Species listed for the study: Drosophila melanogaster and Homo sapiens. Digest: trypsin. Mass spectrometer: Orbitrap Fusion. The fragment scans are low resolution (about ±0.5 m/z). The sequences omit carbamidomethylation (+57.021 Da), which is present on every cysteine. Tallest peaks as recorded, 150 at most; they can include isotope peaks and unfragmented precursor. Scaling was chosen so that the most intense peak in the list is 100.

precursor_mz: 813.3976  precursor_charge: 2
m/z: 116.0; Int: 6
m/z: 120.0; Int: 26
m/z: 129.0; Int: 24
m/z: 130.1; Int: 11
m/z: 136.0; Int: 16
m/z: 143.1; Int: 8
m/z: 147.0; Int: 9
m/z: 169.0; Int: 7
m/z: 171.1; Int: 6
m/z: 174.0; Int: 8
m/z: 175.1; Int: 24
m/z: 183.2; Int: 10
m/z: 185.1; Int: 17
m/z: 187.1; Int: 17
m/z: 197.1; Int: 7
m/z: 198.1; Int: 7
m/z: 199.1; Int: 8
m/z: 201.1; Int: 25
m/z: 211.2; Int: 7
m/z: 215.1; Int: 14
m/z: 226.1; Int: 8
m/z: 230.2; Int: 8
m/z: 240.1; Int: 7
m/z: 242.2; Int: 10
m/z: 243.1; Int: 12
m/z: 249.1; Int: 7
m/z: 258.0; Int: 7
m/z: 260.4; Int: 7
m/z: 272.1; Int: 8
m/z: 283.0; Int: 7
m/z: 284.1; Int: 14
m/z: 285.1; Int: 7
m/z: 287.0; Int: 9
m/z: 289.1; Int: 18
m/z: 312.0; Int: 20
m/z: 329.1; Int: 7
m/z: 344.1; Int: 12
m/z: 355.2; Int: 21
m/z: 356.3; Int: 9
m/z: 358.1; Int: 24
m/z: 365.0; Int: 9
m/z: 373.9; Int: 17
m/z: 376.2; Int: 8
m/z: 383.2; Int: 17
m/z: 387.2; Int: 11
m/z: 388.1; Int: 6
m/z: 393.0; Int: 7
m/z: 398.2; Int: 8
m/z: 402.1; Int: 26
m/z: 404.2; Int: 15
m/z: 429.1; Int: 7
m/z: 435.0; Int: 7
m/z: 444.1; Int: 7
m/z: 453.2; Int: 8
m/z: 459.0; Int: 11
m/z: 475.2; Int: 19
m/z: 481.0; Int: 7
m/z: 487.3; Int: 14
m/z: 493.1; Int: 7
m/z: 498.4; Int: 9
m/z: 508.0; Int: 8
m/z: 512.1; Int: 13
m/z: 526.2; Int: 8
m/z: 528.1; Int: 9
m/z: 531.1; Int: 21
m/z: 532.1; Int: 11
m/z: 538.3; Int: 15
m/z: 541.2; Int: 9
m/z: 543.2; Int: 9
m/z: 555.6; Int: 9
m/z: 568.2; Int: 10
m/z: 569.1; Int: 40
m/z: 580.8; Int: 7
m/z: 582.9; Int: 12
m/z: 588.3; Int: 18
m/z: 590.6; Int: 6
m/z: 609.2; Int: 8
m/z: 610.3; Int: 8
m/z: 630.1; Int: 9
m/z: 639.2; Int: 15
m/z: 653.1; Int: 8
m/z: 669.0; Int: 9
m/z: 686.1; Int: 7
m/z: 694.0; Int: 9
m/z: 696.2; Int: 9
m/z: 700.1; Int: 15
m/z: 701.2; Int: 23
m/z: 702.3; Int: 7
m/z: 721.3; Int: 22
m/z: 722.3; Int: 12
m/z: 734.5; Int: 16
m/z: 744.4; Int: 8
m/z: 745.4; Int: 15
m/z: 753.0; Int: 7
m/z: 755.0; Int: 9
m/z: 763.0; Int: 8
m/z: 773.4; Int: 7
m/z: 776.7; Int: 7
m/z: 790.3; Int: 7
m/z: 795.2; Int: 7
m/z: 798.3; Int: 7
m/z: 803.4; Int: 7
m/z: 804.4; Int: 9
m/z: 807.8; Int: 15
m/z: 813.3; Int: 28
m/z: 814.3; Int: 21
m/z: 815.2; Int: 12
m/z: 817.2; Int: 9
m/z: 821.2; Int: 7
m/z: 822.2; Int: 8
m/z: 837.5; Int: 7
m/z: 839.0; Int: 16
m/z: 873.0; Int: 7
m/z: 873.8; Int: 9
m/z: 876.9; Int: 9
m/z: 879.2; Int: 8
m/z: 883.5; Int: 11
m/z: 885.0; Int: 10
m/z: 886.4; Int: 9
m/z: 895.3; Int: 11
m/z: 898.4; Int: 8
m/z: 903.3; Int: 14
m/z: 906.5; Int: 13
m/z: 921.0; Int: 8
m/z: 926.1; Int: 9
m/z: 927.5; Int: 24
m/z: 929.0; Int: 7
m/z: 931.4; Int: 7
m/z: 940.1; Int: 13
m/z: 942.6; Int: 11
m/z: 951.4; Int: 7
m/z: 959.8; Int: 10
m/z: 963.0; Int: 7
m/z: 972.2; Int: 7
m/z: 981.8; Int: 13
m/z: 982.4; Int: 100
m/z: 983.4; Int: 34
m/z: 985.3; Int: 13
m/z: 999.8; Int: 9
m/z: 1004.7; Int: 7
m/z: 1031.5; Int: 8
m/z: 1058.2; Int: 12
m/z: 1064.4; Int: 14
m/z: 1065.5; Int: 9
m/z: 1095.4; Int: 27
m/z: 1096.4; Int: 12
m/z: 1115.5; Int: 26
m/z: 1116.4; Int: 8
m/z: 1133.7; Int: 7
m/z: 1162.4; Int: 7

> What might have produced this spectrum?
{"[Acetyl]-MDIELPYLAEYAR": "99%"}

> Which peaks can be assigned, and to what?
136.0 -> immonium Y, 174.0 -> b1, 175.1 -> y1, 289.1 -> b2, 402.1 -> b3, 531.1 -> b4, 538.3 -> y4, 609.2 -> y5, 722.3 -> y6, 804.4 -> precursor-H2O^2, 982.4 -> y8, 983.4 -> y8 isotope, 1095.4 -> y9, 1096.4 -> y9 isotope

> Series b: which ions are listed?
b1, b2, b3 and b4.

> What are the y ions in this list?
y1, y4, y5, y6, y8 and y9.